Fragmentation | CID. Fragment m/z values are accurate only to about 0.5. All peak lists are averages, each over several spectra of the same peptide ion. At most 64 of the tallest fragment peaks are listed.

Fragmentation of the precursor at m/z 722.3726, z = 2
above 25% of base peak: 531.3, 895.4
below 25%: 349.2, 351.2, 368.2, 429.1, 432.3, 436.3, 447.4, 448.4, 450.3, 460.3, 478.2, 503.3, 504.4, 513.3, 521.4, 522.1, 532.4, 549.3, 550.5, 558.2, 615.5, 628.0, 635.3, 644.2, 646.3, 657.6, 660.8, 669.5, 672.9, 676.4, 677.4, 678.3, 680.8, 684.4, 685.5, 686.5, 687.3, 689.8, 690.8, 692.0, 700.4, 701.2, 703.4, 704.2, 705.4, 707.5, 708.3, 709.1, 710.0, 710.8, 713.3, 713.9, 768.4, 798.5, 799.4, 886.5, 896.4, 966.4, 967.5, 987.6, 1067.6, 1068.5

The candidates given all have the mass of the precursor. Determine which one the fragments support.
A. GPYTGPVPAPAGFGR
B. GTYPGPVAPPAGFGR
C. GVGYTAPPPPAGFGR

Choice C (GVGYTAPPPPAGFGR). In terms of matched b and y ions, the counts are 2 for A, 4 for B and 13 for C.

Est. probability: 0.99
Labelled peaks: 448.4 is y9++; 460.3 is b5-H2O; 521.4 is a6; 531.3 is b6-H2O; 532.4 is b6-H2O iso1; 549.3 is b6; 646.3 is b7; 713.3 is p-H2O++; 798.5 is y8; 799.4 is y8 iso1; 895.4 is y9; 896.4 is y9 iso1; 966.4 is y10; 967.5 is y10 iso1; 1067.6 is y11; 1068.5 is y11 iso1